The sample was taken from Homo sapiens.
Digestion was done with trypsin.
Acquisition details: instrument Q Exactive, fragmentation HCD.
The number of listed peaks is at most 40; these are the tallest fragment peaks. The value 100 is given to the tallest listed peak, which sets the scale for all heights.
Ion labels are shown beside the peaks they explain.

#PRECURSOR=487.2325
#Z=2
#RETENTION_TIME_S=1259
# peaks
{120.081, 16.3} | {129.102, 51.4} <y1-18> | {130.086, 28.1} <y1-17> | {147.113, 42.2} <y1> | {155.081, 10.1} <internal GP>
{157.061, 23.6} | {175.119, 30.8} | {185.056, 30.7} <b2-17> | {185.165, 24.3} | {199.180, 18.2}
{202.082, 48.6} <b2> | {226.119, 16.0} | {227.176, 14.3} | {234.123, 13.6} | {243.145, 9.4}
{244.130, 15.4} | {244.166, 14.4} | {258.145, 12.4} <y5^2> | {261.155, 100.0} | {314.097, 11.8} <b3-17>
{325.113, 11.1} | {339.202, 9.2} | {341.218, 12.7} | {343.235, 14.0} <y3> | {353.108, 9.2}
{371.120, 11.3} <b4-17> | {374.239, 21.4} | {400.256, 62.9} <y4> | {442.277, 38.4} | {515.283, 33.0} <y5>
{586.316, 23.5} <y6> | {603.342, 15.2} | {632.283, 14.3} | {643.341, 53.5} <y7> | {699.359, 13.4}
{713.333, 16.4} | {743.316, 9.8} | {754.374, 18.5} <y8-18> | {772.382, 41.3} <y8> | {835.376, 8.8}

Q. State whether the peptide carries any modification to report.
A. Negative.

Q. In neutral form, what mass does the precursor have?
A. Subtract 1.00728 from the m/z and multiply the result by 2: 972.450 Da.

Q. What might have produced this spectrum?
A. SNEGADGPVK [99%]

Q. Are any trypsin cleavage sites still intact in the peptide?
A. None were missed.

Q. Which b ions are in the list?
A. b2.

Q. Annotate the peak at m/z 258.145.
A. m/z 258.145 = y5^2; the last 5 residues (DGPVK), charge 2+.